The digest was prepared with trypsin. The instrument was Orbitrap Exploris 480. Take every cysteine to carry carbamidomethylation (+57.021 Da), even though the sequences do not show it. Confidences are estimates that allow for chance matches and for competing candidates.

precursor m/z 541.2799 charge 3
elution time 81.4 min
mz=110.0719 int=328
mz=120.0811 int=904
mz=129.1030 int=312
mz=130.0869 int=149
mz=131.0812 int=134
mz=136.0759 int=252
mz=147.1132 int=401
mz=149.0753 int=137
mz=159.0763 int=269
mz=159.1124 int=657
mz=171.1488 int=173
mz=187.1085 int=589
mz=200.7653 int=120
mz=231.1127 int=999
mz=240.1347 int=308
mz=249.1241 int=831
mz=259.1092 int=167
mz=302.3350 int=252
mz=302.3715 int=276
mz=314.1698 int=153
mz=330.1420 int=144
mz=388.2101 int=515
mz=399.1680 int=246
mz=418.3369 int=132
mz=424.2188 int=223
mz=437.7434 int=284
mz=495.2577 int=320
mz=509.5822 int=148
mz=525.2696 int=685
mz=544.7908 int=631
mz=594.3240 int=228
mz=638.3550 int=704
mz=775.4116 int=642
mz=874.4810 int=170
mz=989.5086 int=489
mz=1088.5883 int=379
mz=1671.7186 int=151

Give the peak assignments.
[(110.0719, "Imm-H"), (120.0811, "Imm-F"), (129.1030, "y1-H2O"), (130.0869, "y1-NH3"), (131.0812, "AS-CO internal"), (136.0759, "Imm-Y"), (147.1132, "y1"), (159.0763, "AS internal"), (159.1124, "SV-CO internal"), (187.1085, "SV internal"), (249.1241, "a2"), (259.1092, "b2-H2O"), (314.1698, "VVD internal"), (330.1420, "b3-H2O"), (388.2101, "y7++"), (424.2188, "y4"), (437.7434, "y8++"), (495.2577, "y9++"), (525.2696, "y5"), (544.7908, "y10++"), (594.3240, "y11++"), (638.3550, "y6"), (775.4116, "y7"), (874.4810, "y8"), (989.5086, "y9")]

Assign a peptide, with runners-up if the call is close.
EFASVVDVHLTGGYK - almost certain, 99%

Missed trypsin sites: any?
Missed cleavages: none.

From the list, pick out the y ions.
y1, y4, y5, y6, y7, y8, y9, y10 and y11.